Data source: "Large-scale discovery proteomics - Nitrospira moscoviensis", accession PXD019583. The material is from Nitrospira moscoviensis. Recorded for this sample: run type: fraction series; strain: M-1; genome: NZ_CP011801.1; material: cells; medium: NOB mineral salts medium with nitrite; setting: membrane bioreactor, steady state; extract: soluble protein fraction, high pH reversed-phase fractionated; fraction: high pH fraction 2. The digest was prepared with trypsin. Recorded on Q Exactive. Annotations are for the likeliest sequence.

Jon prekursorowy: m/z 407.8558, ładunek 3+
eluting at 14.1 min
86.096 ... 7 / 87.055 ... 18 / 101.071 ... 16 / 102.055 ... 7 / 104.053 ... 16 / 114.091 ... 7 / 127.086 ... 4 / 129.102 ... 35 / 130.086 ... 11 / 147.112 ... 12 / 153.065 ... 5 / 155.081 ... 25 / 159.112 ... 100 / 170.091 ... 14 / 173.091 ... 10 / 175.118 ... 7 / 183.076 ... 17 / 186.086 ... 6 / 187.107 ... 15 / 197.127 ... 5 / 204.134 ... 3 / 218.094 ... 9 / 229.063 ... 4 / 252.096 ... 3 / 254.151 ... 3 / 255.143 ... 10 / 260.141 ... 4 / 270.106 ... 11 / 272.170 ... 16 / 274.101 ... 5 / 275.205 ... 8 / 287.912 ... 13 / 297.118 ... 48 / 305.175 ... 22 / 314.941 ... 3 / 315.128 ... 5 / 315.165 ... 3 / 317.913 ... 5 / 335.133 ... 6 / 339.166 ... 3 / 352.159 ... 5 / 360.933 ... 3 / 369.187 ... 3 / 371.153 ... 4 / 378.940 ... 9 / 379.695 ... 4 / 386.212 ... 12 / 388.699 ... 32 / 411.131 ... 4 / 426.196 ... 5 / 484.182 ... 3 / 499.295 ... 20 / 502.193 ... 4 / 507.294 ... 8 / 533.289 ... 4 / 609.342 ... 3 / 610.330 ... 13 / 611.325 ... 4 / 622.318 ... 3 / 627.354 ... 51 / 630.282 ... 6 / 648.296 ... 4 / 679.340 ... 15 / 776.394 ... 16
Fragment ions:
- 147.112: y1
- 275.205: y2
- 507.294: y4
- 254.151: y4++
- 622.318: y5
- 679.340: y6
- 776.394: y7
- 388.699: y7++
- 315.128: b3
- 129.102: y1-H2O
- 130.086: y1-NH3
- 379.695: y7-H2O++
- 183.076: b2-H2O
- 297.118: b3-H2O
- 102.055: a1
- 173.091: a2
- 270.106: PGD internal
- 274.101: GDT internal
- 371.153: PGDT internal
- 502.193: PGDTM internal
- 630.282: PGDTMK internal
- 87.055: imm. N
- 104.053: imm. M
Putative peptide: EANMPGDTMKK
Estimated confidence: 99%
Precursor mass error: -6.0 ppm
Intensity explained: 39%
Backbone bonds with an ion: 7 of 10
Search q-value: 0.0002
From protein: Probable transcriptional regulatory protein NITMOv2_0348 (NITMOv2_0348, A0A0K2G732)
Residues: 57-67
Neutral mass: 1220.546 Da
Residues the ladder does not order: E1-N3, T8-M9